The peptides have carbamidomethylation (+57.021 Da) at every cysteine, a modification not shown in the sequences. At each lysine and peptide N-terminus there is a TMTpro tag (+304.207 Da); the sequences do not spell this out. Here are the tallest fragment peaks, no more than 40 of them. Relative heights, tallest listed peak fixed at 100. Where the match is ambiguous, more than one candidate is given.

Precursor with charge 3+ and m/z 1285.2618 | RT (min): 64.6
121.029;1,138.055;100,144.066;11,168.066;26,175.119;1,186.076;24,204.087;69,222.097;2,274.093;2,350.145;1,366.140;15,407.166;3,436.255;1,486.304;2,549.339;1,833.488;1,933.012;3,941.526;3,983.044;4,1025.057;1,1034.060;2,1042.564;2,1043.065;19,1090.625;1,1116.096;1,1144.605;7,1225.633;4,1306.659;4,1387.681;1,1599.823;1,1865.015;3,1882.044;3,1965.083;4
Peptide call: MIEN[+1971.7189]GSLSFLPTLR (prob. 90%)
Formula: C154[13C]7H266N24[15N]2O78S | Precursor mass error: +2.4 ppm | Bond coverage: 6 of 13 | Taxon: Homo sapiens | Order not shown by the fragments: E3-N4, G5-L7, S8-L10, P11-L13
Marked peaks: [(138.055, "HexNAc fragment oxonium"), (204.087, "HexNAc oxonium"), (168.066, "HexNAc-2H2O oxonium"), (186.076, "HexNAc-H2O oxonium"), (1043.065, "Y1(2+)"), (366.140, "HexHexNAc oxonium"), (144.066, "HexNAc fragment oxonium"), (1144.605, "Y2(2+)"), (1306.659, "Y4(2+)"), (1225.633, "Y3(2+)"), (1882.044, "Y0"), (941.526, "Y0(2+)"), (486.304, "y4"), (1116.096, "Y1+Fuc(2+)"), (436.255, "b1"), (175.119, "y1"), (1090.625, "y10"), (833.488, "y7"), (1387.681, "Y5(2+)"), (549.339, "b2")]

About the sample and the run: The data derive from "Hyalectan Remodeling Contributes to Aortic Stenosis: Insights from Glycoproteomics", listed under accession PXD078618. organism=Homo sapiens. Glycoproteomic profiling of human aortic valve leaflets to study extracellular matrix and proteoglycan (hyalectan) remodeling in calcific aortic valve disease. Control valves from transplant donors were compared with noncalcified and calcified regions of diseased valves, multiplexed by TMTpro labelling with a pooled reference channel. Digest: trypsin. Fragmentation: HCD; instrument: Orbitrap Ascend.